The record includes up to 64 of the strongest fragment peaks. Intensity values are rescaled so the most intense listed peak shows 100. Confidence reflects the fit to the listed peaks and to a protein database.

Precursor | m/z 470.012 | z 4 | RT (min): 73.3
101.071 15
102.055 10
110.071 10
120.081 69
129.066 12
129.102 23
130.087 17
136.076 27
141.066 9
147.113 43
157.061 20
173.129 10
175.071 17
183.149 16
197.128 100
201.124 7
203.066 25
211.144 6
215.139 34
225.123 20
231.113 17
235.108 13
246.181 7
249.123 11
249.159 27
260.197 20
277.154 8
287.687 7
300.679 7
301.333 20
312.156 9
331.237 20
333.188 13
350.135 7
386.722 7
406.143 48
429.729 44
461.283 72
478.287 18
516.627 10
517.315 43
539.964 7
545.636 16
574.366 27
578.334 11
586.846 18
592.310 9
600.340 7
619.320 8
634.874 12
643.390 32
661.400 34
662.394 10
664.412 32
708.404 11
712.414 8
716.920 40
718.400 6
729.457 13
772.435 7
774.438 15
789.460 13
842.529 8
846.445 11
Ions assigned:
y1 +K	147.11
y4 +GTR	461.28
y5 +L	574.37
y5^2	287.69
y6 +S	661.40
y7 +Q	789.46
y10^2 +RVQ	586.85
y11^2 +L	643.39
y12^2 +F	716.92
y12^3	478.29
y13^2 +D	774.44
y13^3	516.63
y14^3 +S	545.64
y1-18	129.10
y1-17	130.09
y7-17	772.44
y7-17^2	386.72
y10-17^2	578.33
y11-17^2	634.87
y12-17^2	708.40
b2-18	225.12
b3-18	312.16
a1	102.06
a2	215.14
int LS-28	173.13
int SD-28	175.07
int LS	201.12
int SD	203.07
int SDF	350.14
immonium Q	101.07
immonium F	120.08
Proposed peptide: ELSDFLRVQQSLGTRK
Estimated confidence: almost certain
Modified residues: none | Calculated mass: 1876.0167 Da | Share of listed intensity explained: 52% | Bond coverage: 10 of 15 | From protein: eIF5-mimic protein 1 (Bzw2, Q91VK1) | Protein's organism: Mus musculus | Residues the ladder does not order: E1-L2, R7-Q9, G13-R15

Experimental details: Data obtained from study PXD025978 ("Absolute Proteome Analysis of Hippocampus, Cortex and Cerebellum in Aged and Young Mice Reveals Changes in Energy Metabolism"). The sample derives from Mus musculus. Sample details: strain: C57BL/10J; extract: SDS lysate, MED FASP LysC and trypsin digest. Protease: trypsin. The measurements used Q Exactive HF as the mass spectrometer and HCD for fragmentation.